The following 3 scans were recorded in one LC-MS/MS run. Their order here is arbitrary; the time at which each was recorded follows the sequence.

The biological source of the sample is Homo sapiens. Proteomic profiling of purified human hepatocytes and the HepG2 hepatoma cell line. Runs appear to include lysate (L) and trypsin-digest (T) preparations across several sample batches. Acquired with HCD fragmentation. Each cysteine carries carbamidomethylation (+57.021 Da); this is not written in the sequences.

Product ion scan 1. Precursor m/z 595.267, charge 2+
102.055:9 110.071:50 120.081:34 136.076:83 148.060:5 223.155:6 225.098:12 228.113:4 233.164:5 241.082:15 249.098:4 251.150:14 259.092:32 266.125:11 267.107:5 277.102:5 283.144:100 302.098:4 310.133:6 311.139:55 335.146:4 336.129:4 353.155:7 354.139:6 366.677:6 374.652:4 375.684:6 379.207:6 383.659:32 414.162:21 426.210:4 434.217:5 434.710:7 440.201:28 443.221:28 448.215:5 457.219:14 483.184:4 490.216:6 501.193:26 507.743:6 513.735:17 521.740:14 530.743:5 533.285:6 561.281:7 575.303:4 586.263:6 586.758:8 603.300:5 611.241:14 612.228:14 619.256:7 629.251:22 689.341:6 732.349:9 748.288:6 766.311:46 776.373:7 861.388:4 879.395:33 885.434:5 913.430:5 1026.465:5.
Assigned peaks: [(102.055, "imm. E"), (110.071, "imm. H"), (120.081, "imm. F"), (136.076, "imm. Y"), (148.060, "y1"), (223.155, "int LH-CO"), (225.098, "int SH"), (249.098, "int HE-H2O"), (251.150, "int LH"), (259.092, "y2-H2O"), (266.125, "int HQ"), (267.107, "int HE"), (277.102, "y2"), (283.144, "a2"), (311.139, "b2"), (335.146, "int HQS-H2O"), (336.129, "int SHE-H2O"), (353.155, "int HQS"), (354.139, "int SHE"), (374.652, "y6-H2O++"), (379.207, "int LHQ"), (383.659, "y6++"), (414.162, "y3"), (440.201, "y7++"), (448.215, "b7-H2O++"), (457.219, "b7++"), (483.184, "y4-H2O"), (490.216, "int HQSH"), (501.193, "y4"), (513.735, "y8++"), (521.740, "b8++"), (533.285, "a4"), (561.281, "b4"), (586.263, "precursor-H2O++"), (586.758, "precursor-NH3++"), (611.241, "y5-H2O"), (612.228, "y5-NH3"), (629.251, "y5"), (689.341, "b5"), (766.311, "y6"), (776.373, "b6"), (861.388, "y7-H2O"), (879.395, "y7"), (885.434, "a7"), (913.430, "b7"), (1026.465, "y8")]
Candidate peptides:
  YFLHQSHEE (confidence 99%)
Elution time: 17.3 minutes

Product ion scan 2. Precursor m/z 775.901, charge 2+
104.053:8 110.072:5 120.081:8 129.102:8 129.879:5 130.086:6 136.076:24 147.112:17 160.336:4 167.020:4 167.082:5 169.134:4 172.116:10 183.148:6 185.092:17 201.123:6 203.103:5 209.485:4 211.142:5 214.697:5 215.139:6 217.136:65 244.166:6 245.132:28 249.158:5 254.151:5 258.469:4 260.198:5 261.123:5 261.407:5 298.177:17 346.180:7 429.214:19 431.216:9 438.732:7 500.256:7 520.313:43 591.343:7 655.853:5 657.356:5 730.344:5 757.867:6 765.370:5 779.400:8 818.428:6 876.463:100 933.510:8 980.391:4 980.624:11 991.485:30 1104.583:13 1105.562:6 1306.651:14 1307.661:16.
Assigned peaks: [(104.053, "imm. M"), (129.102, "y1-H2O"), (130.086, "y1-NH3"), (136.076, "imm. Y"), (147.112, "y1"), (185.092, "int TT-H2O"), (203.103, "int TT"), (215.139, "int IT"), (217.136, "a2"), (245.132, "b2"), (260.198, "y2"), (261.123, "int PY"), (346.180, "b3"), (429.214, "b4-H2O"), (431.216, "int TTLD"), (438.732, "y8++"), (520.313, "y4"), (591.343, "y5"), (779.400, "y7"), (876.463, "y8"), (991.485, "y9"), (1104.583, "y10"), (1306.651, "y12"), (1307.661, "y12 isotope")]
Candidate peptides:
  MITTLDPGMAPYIK (confidence 99%)
Elution time: 142.9 minutes

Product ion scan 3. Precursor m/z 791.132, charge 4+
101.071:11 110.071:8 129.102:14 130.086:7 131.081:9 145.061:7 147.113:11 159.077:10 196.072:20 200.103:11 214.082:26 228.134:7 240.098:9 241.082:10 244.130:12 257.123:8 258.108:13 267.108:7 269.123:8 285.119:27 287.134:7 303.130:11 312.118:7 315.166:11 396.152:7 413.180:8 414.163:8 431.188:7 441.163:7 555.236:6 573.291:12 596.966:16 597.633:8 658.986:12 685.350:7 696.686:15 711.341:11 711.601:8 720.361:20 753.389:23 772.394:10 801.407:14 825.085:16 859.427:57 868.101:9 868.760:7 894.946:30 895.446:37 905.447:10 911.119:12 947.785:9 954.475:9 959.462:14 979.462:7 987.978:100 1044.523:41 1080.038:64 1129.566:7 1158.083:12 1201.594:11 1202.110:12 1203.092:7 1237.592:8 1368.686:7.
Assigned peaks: [(101.071, "imm. Q"), (110.071, "imm. H"), (129.102, "y1-H2O"), (130.086, "y1-NH3"), (131.081, "int SA-CO"), (145.061, "b2"), (147.113, "y1"), (159.077, "int SA"), (200.103, "int AQ"), (214.082, "b3-H2O"), (228.134, "int GVA"), (240.098, "int QE-H2O"), (244.130, "int SGV"), (258.108, "int QE"), (269.123, "int SAQ-H2O"), (285.119, "b4-H2O"), (287.134, "int SAQ"), (303.130, "b4"), (315.166, "int ASGV"), (413.180, "b5-H2O"), (414.163, "b5-NH3"), (431.188, "b5"), (573.291, "y15+++"), (596.966, "y16+++"), (658.986, "y18+++"), (696.686, "y19+++"), (720.361, "y20+++"), (753.389, "y13++"), (772.394, "y22+++"), (801.407, "y23+++"), (825.085, "y24+++"), (859.427, "y15++"), (868.101, "y25+++"), (894.946, "y16++"), (895.446, "y16++ isotope"), (911.119, "y26+++"), (959.462, "y17++"), (979.462, "y18-NH3++"), (987.978, "y18++"), (1044.523, "y19++"), (1080.038, "y20++"), (1129.566, "y21++"), (1158.083, "y22++"), (1201.594, "y23++")]
Candidate peptides:
  GSSAQEEASGVALGEAPDHSYESLRVTSAQK (confidence 99%)
Elution time: 84.8 minutes